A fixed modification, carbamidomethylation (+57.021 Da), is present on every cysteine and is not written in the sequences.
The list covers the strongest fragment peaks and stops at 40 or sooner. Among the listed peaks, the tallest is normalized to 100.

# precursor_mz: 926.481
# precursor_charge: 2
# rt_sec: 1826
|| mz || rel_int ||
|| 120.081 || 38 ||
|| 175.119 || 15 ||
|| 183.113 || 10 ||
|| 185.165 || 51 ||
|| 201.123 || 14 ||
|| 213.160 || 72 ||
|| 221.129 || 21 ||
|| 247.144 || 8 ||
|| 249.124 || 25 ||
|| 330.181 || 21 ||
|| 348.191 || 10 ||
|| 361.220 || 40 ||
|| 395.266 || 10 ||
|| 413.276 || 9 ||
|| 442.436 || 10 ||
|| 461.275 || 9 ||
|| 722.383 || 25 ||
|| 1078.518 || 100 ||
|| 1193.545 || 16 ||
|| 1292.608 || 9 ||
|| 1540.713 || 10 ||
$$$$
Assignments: y(1) at 175.119; y(3) at 361.220; y(6) at 722.383; y(10) at 1078.518; y(11) at 1193.545; y(12) at 1292.608; b(2) at 213.160; b(4) at 413.276; b(4)-H2O at 395.266; a(2) at 185.165; internal VT-H2O at 183.113; internal VT at 201.123; internal TF-CO at 221.129; internal FV at 247.144; internal TF at 249.124; internal VTF-H2O at 330.181; internal VTF at 348.191; immonium F at 120.081
Suggested sequence: LVVTFVDPSGDFVDSVR
Est. probability: 0.99
Modified residues: none | Chemical formula: C84H130N20O27 | Monoisotopic mass: 1850.9414 Da | Bonds covered: 8 of 16 | Source protein: Cartilage intermediate layer protein 2 (Cilp2, D3Z7H8) | Species: Mus musculus | Order not fixed by the main ion series: L1-V2, V3-T4, P8-D11, F12-D14, S15-V16

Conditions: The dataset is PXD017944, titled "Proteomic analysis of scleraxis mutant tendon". The biological source of the sample is Mus musculus. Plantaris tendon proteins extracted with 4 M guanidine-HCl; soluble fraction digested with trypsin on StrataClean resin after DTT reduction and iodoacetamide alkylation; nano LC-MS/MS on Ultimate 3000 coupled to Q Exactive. Sample details: material: plantaris tendon; genotype: wild type; treatment: mechanical overload; time: 14 days overload; extract: 4 M guanidine-HCl soluble fraction. Cleaved with trypsin. Spectra were acquired on Q Exactive.